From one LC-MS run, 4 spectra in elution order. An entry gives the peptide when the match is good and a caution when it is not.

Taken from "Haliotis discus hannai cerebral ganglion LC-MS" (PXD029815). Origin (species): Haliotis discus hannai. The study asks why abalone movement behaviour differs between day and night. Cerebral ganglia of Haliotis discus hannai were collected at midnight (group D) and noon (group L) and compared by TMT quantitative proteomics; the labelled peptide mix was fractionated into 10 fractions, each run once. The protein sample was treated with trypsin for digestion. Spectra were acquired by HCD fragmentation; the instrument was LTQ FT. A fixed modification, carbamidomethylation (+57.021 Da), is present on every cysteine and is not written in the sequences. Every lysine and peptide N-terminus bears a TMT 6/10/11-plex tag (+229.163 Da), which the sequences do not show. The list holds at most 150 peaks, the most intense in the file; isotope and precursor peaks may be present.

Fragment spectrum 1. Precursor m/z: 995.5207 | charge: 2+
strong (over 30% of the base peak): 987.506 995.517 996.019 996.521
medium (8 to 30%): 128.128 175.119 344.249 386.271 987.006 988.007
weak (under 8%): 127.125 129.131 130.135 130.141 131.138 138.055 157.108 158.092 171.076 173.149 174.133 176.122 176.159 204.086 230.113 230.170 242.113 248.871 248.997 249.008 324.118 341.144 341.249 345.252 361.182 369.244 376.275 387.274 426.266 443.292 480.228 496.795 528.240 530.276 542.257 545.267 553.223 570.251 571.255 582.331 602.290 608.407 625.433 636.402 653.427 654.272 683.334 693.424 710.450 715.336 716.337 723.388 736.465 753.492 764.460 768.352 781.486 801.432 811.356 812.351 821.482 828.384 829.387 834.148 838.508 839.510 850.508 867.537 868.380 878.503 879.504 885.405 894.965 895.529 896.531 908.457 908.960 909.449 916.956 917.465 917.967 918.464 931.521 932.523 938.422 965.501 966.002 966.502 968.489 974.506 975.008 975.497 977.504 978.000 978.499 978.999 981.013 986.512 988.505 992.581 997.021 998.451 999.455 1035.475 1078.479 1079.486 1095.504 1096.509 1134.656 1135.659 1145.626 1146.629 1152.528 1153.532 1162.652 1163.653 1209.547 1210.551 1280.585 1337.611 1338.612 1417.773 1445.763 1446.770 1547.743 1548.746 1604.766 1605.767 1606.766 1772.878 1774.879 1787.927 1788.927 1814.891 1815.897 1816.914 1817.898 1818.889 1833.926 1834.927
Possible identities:
1. RGPLGAGGPP[Oxidation]GP[Oxidation]P[Oxidation]GPSGER 90%
Ion assignments: reporter (127.125) | reporter (128.128) | reporter (129.131) | reporter (130.135) | reporter (130.141) | reporter (131.138) | y1-H2O (157.108) | y1-NH3 (158.092) | internal P[Oxidation]G (171.076) | y1 (175.119) | y1 iso1 (176.122) | intact tag (230.170) | internal GPS (242.113) | internal GP[Oxidation]P[Oxidation]G (341.144) | y3 (361.182) | b1 (386.271) | b1 iso1 (387.274) | b2-NH3 (426.266) | b2 (443.292) | b9++ (496.795) | y5-NH3 (528.240) | y5 (545.267) | y6 (602.290) | a4 (625.433) | b4-NH3 (636.402) | b4 (653.427) | b5-NH3 (693.424) | b5 (710.450) | y7 (715.336) | y7 iso1 (716.337) | b14++ (723.388) | a6 (753.492) | b6-NH3 (764.460) | b6 (781.486) | y8-NH3 (811.356) | b7-NH3 (821.482) | y8 (828.384) | y8 iso1 (829.387) | b7 (838.508) | b7 iso1 (839.510) | a8 (867.537) | y9-NH3 (868.380) | b8-NH3 (878.503) | b8-NH3 iso1 (879.504) | y9 (885.405) | b8 (895.529) | b8 iso1 (896.531) | b18++ (908.457) | b18++ iso1 (908.960) | parent-H2O++ (986.512) | parent-NH3++ (987.006) | parent-NH3++ iso1 (987.506) | parent-NH3++ iso2 (988.007) | parent-NH3++ iso3 (988.505) | b9 (992.581) | parent++ (995.517) | parent++ iso1 (996.019) | parent++ iso2 (996.521) | parent++ iso3 (997.021) | y10 (998.451) | y10 iso1 (999.455) | y11-NH3 (1078.479) | y11-NH3 iso1 (1079.486) | y11 (1095.504) | y11 iso1 (1096.509) | a11 (1134.656) | a11 iso1 (1135.659) | b11-NH3 (1145.626) | b11-NH3 iso1 (1146.629) | y12 (1152.528) | y12 iso1 (1153.532) | b11 (1162.652) | b11 iso1 (1163.653) | y13 (1209.547) | y13 iso1 (1210.551) | y14 (1280.585) | y15 (1337.611) | y15 iso1 (1338.612) | a14 (1417.773) | b14 (1445.763) | b14 iso1 (1446.770) | y17 (1547.743) | y17 iso1 (1548.746) | y18 (1604.766) | y18 iso1 (1605.767) | y18 iso2 (1606.766)

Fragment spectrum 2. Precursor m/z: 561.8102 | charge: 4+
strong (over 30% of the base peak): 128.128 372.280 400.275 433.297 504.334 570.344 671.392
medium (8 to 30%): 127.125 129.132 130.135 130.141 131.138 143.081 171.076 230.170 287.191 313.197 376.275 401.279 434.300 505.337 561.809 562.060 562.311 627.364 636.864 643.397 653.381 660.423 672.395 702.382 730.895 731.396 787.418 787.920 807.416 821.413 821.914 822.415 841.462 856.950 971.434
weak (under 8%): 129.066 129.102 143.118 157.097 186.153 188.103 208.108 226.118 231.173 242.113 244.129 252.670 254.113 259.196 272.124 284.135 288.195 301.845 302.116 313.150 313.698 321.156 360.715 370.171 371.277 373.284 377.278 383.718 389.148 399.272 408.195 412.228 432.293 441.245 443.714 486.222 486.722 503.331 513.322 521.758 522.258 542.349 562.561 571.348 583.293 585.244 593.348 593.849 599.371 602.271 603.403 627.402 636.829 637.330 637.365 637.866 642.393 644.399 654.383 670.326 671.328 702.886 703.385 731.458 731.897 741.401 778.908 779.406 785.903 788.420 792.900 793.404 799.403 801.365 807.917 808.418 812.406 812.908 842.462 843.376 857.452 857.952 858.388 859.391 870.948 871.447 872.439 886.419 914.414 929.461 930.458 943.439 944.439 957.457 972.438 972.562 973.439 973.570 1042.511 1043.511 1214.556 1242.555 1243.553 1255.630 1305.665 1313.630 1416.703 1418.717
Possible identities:
1. GLP[Oxidation]GTP[Oxidation]GMSGRP[Oxidation]GAAGVAGK 75%
Ion assignments: reporter (127.125) | reporter (128.128) | internal GA (129.066) | internal GV-CO (129.102) | reporter (129.132) | reporter (130.135) | reporter (130.141) | reporter (131.138) | internal AA (143.081) | internal GV (157.097) | internal P[Oxidation]G (171.076) | intact tag (230.170) | intact tag iso1 (231.173) | internal P[Oxidation]GA (242.113) | y3++ (252.670) | internal P[Oxidation]GT-H2O (254.113) | a1 (259.196) | internal P[Oxidation]GT (272.124) | b1 (287.191) | b1 iso1 (288.195) | internal P[Oxidation]GM (302.116) | internal P[Oxidation]GAA (313.150) | internal P[Oxidation]GAAG (370.171) | a2 (372.280) | a2 iso1 (373.284) | y1 (376.275) | y1 iso1 (377.278) | internal P[Oxidation]GMS (389.148) | b2 (400.275) | b2 iso1 (401.279) | y2 (433.297) | y2 iso1 (434.300) | y3 (504.334) | y3 iso1 (505.337) | b3 (513.322) | a4 (542.349) | parent++++ (561.809) | parent++++ iso1 (562.060) | parent++++ iso2 (562.311) | parent++++ iso3 (562.561) | b4 (570.344) | b4 iso1 (571.348) | y11++ (593.348) | y11++ iso1 (593.849) | internal P[Oxidation]GMSGR (602.271) | y4 (603.403) | b11++ (636.829) | y12++ (636.864) | b11++ iso1 (637.330) | y12++ iso1 (637.365) | y12++ iso2 (637.866) | y5-NH3 (643.397) | y5-NH3 iso1 (644.399) | b5-H2O (653.381) | b5-H2O iso1 (654.383) | y5 (660.423) | b5 (671.392) | b5 iso1 (672.395) | y13++ (702.382) | y13++ iso1 (702.886) | y13++ iso2 (703.385) | y14++ (730.895) | y14++ iso1 (731.396) | y6 (731.458) | y14++ iso2 (731.897) | y15-NH3++ (778.908) | y15-NH3++ iso1 (779.406) | y15++ (787.418) | y15++ iso1 (787.920) | y15++ iso2 (788.420) | b15++ (792.900) | b15++ iso1 (793.404) | b16-H2O++ (812.406) | b16-H2O++ iso1 (812.908) | b16++ (821.413) | b16++ iso1 (821.914) | b16++ iso2 (822.415) | b7 (841.462) | b7 iso1 (842.462) | b17++ (870.948) | b17++ iso1 (871.447) | y9 (972.562) | y9 iso1 (973.570) | b11-NH3 (1255.630)

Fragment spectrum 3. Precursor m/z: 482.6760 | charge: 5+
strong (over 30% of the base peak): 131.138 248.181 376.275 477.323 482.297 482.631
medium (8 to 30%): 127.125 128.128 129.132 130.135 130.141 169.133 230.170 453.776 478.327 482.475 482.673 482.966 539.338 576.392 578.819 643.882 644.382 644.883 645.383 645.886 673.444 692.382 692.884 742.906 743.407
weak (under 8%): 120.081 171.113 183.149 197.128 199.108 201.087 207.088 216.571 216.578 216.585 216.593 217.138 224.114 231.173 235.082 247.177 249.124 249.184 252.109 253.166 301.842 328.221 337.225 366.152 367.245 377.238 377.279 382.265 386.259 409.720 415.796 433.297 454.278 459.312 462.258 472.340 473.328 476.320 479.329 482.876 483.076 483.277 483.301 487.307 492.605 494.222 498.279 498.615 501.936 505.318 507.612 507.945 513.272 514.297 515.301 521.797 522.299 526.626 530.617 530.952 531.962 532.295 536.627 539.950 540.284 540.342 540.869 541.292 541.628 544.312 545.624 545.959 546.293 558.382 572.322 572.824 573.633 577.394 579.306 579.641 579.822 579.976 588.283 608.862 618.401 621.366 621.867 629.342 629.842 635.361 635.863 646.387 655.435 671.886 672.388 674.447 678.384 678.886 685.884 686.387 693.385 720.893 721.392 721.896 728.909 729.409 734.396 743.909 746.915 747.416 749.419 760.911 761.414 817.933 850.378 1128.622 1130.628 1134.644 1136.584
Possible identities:
1. TPLRPFSDNINHNPVTK isolated at M+1 99%
Ion assignments: immonium F (120.081) | reporter (127.125) | reporter (128.128) | reporter (129.132) | reporter (130.135) | reporter (130.141) | reporter (131.138) | intact tag (230.170) | intact tag iso1 (231.173) | y4-H2O++ (328.221) | y4++ (337.225) | internal NHN (366.152) | internal PLR (367.245) | y1 (376.275) | y1 iso1 (377.279) | y6-H2O++ (453.776) | y6-H2O++ iso1 (454.278) | y2-H2O (459.312) | y2 (477.323) | y2 iso1 (478.327) | y2 iso2 (479.329) | parent^5 (482.475) | parent^5 iso1 (482.673) | parent^5 iso2 (482.876) | parent^5 iso3 (483.076) | y3-H2O (558.382) | b8++ (572.322) | b8++ iso1 (572.824) | y3 (576.392) | y3 iso1 (577.394) | b13+++ (579.306) | b13+++ iso1 (579.641) | b13+++ iso2 (579.976) | b9++ (629.342) | b9++ iso1 (629.842) | y4-H2O (655.435) | y4 (673.444) | y4 iso1 (674.447) | b10++ (685.884) | b10++ iso1 (686.387) | y11++ (734.396) | b11++ (742.906) | b11++ iso1 (743.407) | b11++ iso2 (743.909) | y8-NH3 (1134.644)

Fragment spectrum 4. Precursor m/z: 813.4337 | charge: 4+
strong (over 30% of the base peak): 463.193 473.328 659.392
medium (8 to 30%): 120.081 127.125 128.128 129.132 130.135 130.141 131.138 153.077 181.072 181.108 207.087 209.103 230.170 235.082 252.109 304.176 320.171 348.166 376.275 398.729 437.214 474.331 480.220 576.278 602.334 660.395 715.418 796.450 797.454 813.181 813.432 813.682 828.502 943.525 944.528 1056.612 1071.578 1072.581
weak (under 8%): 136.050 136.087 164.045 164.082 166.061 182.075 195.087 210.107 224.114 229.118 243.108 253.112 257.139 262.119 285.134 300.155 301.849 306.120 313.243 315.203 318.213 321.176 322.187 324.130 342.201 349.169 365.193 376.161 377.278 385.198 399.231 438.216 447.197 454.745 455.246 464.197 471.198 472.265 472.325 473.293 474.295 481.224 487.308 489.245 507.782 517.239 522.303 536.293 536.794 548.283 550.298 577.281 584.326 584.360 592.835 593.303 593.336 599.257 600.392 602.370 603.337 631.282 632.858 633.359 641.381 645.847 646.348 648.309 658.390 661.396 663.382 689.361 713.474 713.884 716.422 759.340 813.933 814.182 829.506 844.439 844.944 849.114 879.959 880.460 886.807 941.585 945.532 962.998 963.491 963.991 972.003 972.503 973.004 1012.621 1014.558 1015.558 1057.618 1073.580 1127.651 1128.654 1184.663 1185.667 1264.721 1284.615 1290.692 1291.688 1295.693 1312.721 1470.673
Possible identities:
1. M[Oxidation]GELQSDKTAGGFQQIAAFHGEPK 90%
Ion assignments: immonium F (120.081) | reporter (127.125) | reporter (128.128) | reporter (129.132) | reporter (130.135) | reporter (130.141) | reporter (131.138) | intact tag (230.170) | internal GGF (262.119) | internal GEL (300.155) | internal HGE-H2O (306.120) | internal HGE (324.130) | y1 (376.275) | y1 iso1 (377.278) | y5++ (398.729) | y5++ iso1 (399.231) | internal FHGE (471.198) | y6++ (472.265) | y2 (473.328) | y2 iso1 (474.331) | y7++ (507.782) | y3-H2O (584.360) | y3 (602.370) | y4-H2O (641.381) | y4 (659.392) | y4 iso1 (660.395) | y4 iso2 (661.396) | y5 (796.450) | y5 iso1 (797.454) | parent++++ (813.432) | parent++++ iso1 (813.682) | parent++++ iso2 (813.933) | parent++++ iso3 (814.182) | y6 (943.525) | y6 iso1 (944.528) | y6 iso2 (945.532) | b14++ (962.998) | y7 (1014.558) | y7 iso1 (1015.558)